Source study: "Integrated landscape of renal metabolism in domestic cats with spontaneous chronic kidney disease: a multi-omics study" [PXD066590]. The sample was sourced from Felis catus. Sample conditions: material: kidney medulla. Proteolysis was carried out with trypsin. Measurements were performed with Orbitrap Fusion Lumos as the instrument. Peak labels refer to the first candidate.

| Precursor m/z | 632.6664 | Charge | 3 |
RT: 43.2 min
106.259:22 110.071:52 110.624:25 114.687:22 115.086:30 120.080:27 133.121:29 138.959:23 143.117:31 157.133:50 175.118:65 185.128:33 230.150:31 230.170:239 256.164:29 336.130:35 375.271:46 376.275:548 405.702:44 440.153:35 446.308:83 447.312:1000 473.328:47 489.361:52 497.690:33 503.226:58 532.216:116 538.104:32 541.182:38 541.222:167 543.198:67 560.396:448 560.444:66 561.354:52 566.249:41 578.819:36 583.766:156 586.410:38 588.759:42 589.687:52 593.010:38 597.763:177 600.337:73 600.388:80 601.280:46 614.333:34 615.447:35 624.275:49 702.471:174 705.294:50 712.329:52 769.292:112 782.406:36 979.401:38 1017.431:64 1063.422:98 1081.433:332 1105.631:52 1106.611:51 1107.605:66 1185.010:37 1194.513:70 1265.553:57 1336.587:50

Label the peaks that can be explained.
[(376.275, "y1 +K[TMT6plex]"), (447.312, "y2 +A"), (560.396, "y3 +L"), (702.471, "y5 +AA"), (543.198, "b5"), (769.292, "b7 +PE"), (1081.433, "b11"), (541.222, "b11++"), (1194.513, "b12 +L"), (597.763, "b12++"), (1265.553, "b13 +A"), (1336.587, "b14 +A"), (705.294, "b7-CH4SO"), (1017.431, "b11-CH4SO"), (1063.422, "b11-H2O"), (532.216, "b11-H2O++"), (588.759, "b12-H2O++"), (624.275, "b13-H2O++"), (157.133, "LA-CO internal"), (185.128, "LA internal"), (256.164, "LAA internal"), (110.071, "immonium H"), (230.170, "tag ion")]

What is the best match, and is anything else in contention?
SNM[Oxidation]GHPEPASGLAALAK[TMT6plex]
Est. probability: 99%
Competing matches: none found

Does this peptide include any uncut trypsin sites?
None were missed.